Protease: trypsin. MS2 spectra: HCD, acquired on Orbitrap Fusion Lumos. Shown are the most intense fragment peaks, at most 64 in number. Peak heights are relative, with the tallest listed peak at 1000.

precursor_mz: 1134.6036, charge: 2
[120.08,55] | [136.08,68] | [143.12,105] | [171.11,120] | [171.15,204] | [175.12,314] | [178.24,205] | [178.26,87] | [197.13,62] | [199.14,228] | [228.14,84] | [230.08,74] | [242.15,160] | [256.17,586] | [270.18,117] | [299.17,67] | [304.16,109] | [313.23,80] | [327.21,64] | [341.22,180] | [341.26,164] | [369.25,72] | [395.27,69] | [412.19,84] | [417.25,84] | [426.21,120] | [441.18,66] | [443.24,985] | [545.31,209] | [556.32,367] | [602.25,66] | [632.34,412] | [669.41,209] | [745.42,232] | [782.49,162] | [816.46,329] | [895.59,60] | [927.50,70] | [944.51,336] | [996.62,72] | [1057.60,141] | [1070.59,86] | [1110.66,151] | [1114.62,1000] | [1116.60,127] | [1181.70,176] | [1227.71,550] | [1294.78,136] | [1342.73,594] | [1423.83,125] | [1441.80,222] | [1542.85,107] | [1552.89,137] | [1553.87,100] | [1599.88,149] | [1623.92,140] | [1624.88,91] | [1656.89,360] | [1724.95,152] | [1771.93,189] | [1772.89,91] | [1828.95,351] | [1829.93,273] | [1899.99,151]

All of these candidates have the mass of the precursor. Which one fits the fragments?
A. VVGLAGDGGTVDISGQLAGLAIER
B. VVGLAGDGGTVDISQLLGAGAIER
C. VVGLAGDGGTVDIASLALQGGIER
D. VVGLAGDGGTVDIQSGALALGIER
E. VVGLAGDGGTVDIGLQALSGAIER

The answer is VVGLAGDGGTVDIGLQALSGAIER, option E. Ion types: b and y; matched: 16 for A, 17 for B, 16 for C, 16 for D and 22 for E.

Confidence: 0.90
Fragment assignments: GL-CO internal at 143.12, GL internal at 171.11, a2 at 171.15, y1 at 175.12, b2 at 199.14, GDG internal at 230.08, LQ internal at 242.15, b3 at 256.17, VGL internal at 270.18, GLQ internal at 299.17, y2 at 304.16, VGLA internal at 341.22, a4 at 341.26, b4 at 369.25, y3 at 417.25, y5 at 545.31, y6 at 632.34, y7 at 745.42, y8 at 816.46, y9-NH3 at 927.50, y9 at 944.51, y10 at 1057.60, y11 at 1114.62, y12 at 1227.71, y13 at 1342.73, y14 at 1441.80, y15 at 1542.85, y16 at 1599.88, y17 at 1656.89, y18 at 1771.93, y19 at 1828.95, y20 at 1899.99